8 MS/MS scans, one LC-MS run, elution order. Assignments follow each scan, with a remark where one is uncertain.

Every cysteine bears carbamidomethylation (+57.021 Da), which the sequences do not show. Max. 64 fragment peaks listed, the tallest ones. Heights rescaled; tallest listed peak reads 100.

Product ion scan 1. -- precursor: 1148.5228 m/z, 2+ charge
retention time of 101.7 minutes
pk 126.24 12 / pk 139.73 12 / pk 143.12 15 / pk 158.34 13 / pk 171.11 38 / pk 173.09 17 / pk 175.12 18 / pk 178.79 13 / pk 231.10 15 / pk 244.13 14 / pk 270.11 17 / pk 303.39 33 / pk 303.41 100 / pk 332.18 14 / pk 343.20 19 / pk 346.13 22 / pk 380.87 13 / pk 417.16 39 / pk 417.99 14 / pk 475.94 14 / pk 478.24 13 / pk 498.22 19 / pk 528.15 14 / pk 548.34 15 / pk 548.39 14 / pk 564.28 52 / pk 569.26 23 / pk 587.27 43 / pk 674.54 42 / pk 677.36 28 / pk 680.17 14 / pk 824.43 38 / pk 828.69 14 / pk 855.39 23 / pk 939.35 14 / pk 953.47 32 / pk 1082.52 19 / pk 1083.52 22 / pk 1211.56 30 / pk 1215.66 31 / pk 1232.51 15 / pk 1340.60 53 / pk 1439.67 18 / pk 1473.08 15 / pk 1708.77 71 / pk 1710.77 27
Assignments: 143.12 a2, 171.11 b2, 173.09 internal AT, 175.12 y1, 231.10 internal TE, 244.13 internal AAT, 270.11 internal DPG, 343.20 b4, 346.13 internal TED, 417.16 internal ATED, 498.22 internal PGDVE, 564.28 y5, 569.26 b6-H2O, 587.27 b6, 677.36 y6, 824.43 y7, 953.47 y8, 1082.52 y9, 1083.52 y9 M+1, 1211.56 y10, 1340.60 y11, 1439.67 y12, 1708.77 y15
Top candidate: VAATEDPGDVEEEEFLSNSTR at M+1, probability 99%
Theoretical neutral mass: 2294.0186 Da

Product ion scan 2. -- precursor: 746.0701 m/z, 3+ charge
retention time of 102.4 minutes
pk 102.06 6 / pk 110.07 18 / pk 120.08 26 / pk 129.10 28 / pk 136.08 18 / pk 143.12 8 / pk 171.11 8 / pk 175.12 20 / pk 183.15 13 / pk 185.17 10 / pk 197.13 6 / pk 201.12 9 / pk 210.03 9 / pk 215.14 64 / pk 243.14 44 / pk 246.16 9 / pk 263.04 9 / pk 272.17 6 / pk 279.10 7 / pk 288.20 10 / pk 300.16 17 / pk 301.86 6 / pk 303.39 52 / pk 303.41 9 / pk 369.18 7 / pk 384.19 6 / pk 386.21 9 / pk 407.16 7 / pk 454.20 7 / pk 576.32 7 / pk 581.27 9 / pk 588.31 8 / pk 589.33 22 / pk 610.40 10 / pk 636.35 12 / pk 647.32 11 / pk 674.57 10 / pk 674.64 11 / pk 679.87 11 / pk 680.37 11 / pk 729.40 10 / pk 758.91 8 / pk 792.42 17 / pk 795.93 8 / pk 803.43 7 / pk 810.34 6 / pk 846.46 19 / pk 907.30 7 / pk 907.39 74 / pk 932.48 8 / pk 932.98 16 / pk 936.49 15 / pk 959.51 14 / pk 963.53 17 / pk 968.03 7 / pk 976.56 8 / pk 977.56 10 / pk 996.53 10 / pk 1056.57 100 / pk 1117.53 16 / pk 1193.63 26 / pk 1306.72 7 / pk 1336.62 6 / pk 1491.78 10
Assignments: 102.06 E immonium, 110.07 H immonium, 175.12 y1, 201.12 internal VT, 215.14 a2, 243.14 b2, 246.16 y2, 300.16 b3, 369.18 b4-H2O, 386.21 internal TVNA, 588.31 y11-H2O++, 589.33 y5, 680.37 y13-H2O++, 795.93 y15++, 803.43 y7, 846.46 y16++, 959.51 y9, 968.03 y19++, 996.53 y20++, 1056.57 y10, 1193.63 y11, 1306.72 y12, 1491.78 y14
Top candidate: LEGSGVTVNALHPGVVDTELAR at M+2, probability 99%
Theoretical neutral mass: 2233.1703 Da

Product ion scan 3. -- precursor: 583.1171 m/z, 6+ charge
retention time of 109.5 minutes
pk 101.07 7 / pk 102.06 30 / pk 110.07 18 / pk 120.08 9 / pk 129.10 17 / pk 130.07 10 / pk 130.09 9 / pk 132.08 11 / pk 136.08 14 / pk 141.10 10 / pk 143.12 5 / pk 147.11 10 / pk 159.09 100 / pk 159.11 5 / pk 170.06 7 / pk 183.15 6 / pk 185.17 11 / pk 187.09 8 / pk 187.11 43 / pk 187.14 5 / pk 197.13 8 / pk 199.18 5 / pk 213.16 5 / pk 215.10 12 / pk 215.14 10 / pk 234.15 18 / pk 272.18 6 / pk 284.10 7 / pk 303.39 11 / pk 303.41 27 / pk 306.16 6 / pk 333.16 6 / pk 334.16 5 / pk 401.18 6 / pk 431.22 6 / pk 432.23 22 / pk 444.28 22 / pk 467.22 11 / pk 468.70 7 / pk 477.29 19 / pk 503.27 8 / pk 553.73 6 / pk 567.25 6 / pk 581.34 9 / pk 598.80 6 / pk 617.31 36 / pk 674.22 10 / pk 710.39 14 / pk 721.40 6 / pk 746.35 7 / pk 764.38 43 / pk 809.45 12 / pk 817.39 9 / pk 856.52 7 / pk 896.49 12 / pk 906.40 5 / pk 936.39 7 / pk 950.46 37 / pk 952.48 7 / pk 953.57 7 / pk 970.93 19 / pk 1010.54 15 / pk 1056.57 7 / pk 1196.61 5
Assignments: 102.06 E immonium, 110.07 H immonium, 129.10 a2, 130.09 y1-NH3, 136.08 Y immonium, 147.11 y1, 159.09 W immonium, 234.15 y2, 431.22 b4, 444.28 y4, 468.70 b9++, 553.73 b11-H2O++, 581.34 y5, 598.80 y10++, 710.39 y6, 809.45 y7, 896.49 y8, 906.40 b17++, 936.39 b9, 970.93 b18++, 1010.54 y9, 1196.61 y10
Top candidate: VGHHSTSDDSTAYRPAEEIEIWNSVEHPISK at M+2, probability 90%
Theoretical neutral mass: 3490.6389 Da

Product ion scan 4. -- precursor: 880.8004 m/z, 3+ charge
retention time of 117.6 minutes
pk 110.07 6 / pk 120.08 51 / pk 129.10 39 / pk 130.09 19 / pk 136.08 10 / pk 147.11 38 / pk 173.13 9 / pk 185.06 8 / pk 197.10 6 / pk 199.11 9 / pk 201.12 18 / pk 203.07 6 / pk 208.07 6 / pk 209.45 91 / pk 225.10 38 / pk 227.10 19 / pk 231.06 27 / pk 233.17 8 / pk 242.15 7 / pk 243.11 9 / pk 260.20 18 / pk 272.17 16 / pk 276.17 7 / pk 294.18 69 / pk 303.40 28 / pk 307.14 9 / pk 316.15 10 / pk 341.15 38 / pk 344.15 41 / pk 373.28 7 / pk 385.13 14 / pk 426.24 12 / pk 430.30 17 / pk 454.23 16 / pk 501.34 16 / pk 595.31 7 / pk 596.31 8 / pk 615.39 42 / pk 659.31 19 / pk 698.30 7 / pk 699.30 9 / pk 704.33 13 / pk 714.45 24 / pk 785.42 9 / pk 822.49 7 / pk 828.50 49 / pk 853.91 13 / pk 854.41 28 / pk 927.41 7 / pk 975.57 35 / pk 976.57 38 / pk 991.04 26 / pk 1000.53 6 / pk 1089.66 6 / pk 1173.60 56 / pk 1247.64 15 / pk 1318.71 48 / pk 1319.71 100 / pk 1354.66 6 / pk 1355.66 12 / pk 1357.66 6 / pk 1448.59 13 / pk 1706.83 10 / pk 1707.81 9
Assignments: 120.08 F immonium, 129.10 y1-H2O, 130.09 y1-NH3, 136.08 Y immonium, 147.11 y1, 173.13 a2, 201.12 b2, 276.17 y2-H2O, 294.18 y2, 659.31 y5, 785.42 b7, 991.04 b18++, 1173.60 b21++
Top candidate: ISALERDQTLASLRPTLDYSDFK at M+1, probability 60%

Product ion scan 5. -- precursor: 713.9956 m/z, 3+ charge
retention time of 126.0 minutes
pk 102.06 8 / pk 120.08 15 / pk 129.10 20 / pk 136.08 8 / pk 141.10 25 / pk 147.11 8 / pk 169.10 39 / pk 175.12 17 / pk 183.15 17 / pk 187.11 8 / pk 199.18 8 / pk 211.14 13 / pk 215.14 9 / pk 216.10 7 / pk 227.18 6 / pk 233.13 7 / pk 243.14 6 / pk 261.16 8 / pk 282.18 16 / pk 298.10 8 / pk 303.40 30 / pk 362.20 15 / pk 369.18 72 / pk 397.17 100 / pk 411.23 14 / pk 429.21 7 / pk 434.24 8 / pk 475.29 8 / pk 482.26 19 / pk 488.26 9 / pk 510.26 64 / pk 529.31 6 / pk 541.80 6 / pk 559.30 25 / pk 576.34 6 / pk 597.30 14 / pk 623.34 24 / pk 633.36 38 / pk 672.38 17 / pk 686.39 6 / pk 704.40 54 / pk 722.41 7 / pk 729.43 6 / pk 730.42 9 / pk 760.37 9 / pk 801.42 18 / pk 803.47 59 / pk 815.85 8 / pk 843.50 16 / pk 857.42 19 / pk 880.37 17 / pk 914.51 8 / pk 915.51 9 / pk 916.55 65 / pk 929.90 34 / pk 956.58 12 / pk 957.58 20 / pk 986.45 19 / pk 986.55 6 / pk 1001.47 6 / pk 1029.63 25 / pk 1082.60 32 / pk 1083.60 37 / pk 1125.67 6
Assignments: 102.06 E immonium, 120.08 F immonium, 136.08 Y immonium, 141.10 a2, 169.10 b2, 175.12 y1, 282.18 b3, 429.21 y7++, 434.24 y4, 597.30 y5, 760.37 y6, 815.85 y14++, 857.42 y7, 880.37 y15++, 929.90 y16++, 986.45 y17++, 1001.47 y9
Top candidate: APIVEMFEAEGSPYYSTAR + a sodium ion in place of a proton (+21.982 Da) (site open), probability 90%

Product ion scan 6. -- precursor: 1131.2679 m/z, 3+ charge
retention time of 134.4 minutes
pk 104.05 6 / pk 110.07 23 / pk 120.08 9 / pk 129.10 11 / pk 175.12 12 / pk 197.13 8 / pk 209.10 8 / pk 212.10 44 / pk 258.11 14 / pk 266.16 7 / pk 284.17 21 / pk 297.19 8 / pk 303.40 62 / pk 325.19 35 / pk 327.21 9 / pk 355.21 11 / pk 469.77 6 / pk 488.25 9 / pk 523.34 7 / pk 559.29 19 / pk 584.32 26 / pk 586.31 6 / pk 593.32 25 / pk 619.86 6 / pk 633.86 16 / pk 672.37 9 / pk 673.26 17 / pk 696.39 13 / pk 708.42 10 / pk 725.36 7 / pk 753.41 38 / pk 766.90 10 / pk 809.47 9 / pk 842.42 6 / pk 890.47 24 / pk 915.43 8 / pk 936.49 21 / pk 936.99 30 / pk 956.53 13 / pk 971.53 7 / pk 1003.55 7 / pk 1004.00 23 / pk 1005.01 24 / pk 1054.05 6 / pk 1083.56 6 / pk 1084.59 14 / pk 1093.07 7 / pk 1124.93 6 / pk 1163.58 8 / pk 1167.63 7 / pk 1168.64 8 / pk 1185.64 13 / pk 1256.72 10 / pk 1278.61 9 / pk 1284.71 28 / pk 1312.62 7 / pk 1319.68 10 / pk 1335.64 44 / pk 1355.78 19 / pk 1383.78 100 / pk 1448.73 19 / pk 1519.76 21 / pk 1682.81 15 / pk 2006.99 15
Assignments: 104.05 M immonium, 110.07 H immonium, 120.08 F immonium, 129.10 y1-H2O, 197.13 internal PV, 209.10 internal AH, 212.10 internal PN, 266.16 y2-H2O, 284.17 y2, 325.19 internal PNI, 327.21 b3, 355.21 y3, 469.77 b9-H2O++, 488.25 internal PNIY, 523.34 b5, 559.29 internal PNIYA, 584.32 b11-H2O++, 593.32 b11++, 633.86 b12-H2O++, 672.37 internal PNIYAI, 696.39 y6, 708.42 b7, 753.41 y7, 809.47 b8, 890.47 y8, 956.53 b9, 971.53 b18++, 1003.55 y9, 1004.00 y18++, 1084.59 b10, 1163.58 y10, 1167.63 b11-H2O, 1168.64 b11-H2O M+1, 1185.64 b11, 1256.72 a12, 1278.61 y11, 1284.71 b12, 1335.64 y12, 1355.78 a13, 1383.78 b13, 1448.73 y13, 1519.76 y14, 1682.81 y15, 2006.99 y18
Top candidate: GRIPVNATFQTVVPNIYAIGDCIHGPMLAHK at M+2, probability 99%
Theoretical neutral mass: 3388.7537 Da

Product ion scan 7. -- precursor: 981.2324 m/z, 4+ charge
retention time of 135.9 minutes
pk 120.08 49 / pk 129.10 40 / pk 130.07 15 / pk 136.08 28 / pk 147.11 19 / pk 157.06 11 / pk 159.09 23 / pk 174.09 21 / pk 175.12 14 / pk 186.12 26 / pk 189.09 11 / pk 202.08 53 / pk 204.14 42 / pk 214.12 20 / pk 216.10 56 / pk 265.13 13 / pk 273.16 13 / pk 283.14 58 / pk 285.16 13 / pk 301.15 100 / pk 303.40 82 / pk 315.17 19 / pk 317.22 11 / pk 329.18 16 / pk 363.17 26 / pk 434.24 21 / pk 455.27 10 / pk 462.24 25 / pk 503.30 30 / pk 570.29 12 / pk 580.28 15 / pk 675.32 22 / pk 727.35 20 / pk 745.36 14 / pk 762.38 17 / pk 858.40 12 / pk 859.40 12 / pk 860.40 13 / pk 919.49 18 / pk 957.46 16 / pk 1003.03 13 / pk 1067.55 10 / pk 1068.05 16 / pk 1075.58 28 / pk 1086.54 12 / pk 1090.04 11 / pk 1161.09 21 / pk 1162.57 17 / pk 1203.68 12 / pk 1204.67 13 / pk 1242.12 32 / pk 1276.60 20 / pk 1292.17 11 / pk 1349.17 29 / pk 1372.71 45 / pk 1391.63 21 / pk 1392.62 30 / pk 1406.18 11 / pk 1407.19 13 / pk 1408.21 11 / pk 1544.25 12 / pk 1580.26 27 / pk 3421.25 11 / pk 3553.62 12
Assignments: 120.08 F immonium, 129.10 y1-H2O, 136.08 Y immonium, 147.11 y1, 159.09 W immonium, 174.09 a2, 186.12 y2-H2O, 189.09 internal ST, 202.08 b2, 204.14 y2, 214.12 internal NV, 216.10 internal TN, 273.16 a3, 283.14 b3-H2O, 285.16 internal NVA, 301.15 b3, 315.17 internal TNV, 317.22 y3, 363.17 internal FTN, 462.24 internal VFTN, 503.30 y4, 762.38 b7, 919.49 y8, 1003.03 y18++, 1067.55 y19++, 1068.05 y19++ M+1, 1075.58 y10, 1203.68 y11, 1204.67 y11 M+1, 1242.12 y21++
Top candidate: NSVFTNVASTSDGGVYWEGMEKDQLKGVTVTDWLGK at M+3, probability 85%
Theoretical neutral mass: 3917.8782 Da

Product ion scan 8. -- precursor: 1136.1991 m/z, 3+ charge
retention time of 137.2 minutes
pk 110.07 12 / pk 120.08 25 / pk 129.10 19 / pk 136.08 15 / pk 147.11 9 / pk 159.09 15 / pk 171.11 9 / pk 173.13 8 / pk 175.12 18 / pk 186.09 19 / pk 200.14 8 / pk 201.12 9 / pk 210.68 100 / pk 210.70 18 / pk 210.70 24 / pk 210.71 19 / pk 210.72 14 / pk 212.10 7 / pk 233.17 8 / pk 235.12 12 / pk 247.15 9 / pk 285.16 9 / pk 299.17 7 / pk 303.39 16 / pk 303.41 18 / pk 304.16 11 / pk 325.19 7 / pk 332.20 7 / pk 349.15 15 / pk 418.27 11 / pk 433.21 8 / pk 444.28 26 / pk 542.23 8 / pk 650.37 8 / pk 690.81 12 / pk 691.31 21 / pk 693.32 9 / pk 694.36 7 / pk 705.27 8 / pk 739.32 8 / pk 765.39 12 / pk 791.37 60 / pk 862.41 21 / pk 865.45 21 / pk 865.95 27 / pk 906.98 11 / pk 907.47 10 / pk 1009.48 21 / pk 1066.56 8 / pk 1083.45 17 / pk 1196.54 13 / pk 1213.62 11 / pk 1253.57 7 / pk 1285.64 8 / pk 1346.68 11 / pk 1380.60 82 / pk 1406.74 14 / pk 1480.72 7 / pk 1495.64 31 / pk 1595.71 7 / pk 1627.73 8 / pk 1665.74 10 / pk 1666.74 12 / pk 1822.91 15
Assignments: 110.07 H immonium, 120.08 F immonium, 159.09 W immonium, 175.12 y1, 285.16 internal GQV, 299.17 internal LGQ, 304.16 y2, 332.20 internal FIA, 433.21 y3, 542.23 b11++, 690.81 y11++, 691.31 b14++, 739.32 b7, 791.37 y6, 862.41 y7, 1009.48 y8, 1083.45 b11, 1196.54 b12, 1380.60 y11, 1495.64 y12, 1665.74 y14, 1666.74 y14 M+1
Top candidate: WTHAGADSAADLGQVFIAVDPNCFAPNFEER at M+1, probability 99%
Theoretical neutral mass: 3404.5520 Da

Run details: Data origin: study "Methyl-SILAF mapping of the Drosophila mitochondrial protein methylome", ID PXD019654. In terms of species, the sample is from Drosophila melanogaster. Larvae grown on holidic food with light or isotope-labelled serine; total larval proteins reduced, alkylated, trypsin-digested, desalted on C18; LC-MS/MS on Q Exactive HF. Proteins were cut into peptides with trypsin. Which fragmentation method? HCD.